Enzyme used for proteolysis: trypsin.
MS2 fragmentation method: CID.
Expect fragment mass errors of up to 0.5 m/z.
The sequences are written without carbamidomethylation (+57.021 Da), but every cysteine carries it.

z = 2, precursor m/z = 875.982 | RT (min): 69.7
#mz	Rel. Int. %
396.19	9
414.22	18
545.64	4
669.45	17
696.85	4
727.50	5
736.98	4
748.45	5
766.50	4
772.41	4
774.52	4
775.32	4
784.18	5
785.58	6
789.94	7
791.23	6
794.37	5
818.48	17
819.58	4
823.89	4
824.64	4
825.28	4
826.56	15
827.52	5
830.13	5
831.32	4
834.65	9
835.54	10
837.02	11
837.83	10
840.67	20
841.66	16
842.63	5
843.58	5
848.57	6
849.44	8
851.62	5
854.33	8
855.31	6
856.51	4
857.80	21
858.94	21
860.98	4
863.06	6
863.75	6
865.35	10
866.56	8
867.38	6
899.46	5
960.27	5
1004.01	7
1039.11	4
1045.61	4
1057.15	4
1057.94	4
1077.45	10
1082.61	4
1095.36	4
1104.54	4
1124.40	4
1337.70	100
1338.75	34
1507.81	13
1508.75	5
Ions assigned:
y7 727.50
y9 899.46
y13 1337.70
y13²⁺ 669.45
y16²⁺ 789.94
y8-H2O 766.50
b5-H2O 396.19
b5 or y4 414.22
y15 or b16 1507.81
y13 isotope 1338.75
Match: TAAGIPLDLDGDVVAVPK (confidence 90%)
Mods: none | Chemical formula: C78H131N19O26 | Theoretical neutral mass: 1749.9513 Da | Intensity explained: 36% | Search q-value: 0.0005 | Residues the ladder does not order: T1-A2, A3-I5, P6-L9, D10-G11, D12-K18